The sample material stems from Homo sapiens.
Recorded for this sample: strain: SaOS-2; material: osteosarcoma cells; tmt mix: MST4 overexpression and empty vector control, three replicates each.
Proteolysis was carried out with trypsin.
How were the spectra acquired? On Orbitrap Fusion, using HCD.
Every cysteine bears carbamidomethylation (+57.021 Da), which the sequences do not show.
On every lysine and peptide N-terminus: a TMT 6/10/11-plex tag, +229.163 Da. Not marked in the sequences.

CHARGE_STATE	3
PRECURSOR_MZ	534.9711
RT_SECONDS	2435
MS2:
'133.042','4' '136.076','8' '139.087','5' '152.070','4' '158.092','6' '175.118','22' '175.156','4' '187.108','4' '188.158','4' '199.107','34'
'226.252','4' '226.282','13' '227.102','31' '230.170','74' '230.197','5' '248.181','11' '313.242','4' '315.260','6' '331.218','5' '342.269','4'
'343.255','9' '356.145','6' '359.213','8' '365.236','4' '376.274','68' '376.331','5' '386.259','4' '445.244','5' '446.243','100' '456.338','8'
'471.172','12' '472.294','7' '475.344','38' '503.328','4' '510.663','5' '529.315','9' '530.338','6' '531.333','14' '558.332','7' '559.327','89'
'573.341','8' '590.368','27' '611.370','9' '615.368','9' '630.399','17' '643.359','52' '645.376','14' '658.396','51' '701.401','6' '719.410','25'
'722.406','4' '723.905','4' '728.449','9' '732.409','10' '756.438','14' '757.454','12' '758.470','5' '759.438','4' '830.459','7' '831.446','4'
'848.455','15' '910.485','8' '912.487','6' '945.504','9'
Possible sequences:
#1 TDLVPEEDVK, 0.99
PTMs: only the fixed ones
Calculated mass: 1601.8918 Da
Error: -0.2 ppm
Explained intensity: 64%
Bond coverage: 9 of 9
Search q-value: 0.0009
Labelled peaks:
446.243  b(2)
559.327  b(3)
230.170  cleaved tag
376.274  y(1)
658.396  b(4)
475.344  y(2)
199.107  internal-PE-CO
227.102  internal-PE
590.368  y(3)
719.410  y(4)
630.399  a(4)
848.455  y(5)
531.333  a(3)
471.172  internal-PEED
945.504  y(6)
573.341  y(3)-NH3
356.145  internal-PEE
701.401  y(4)-H2O
331.218  b(1)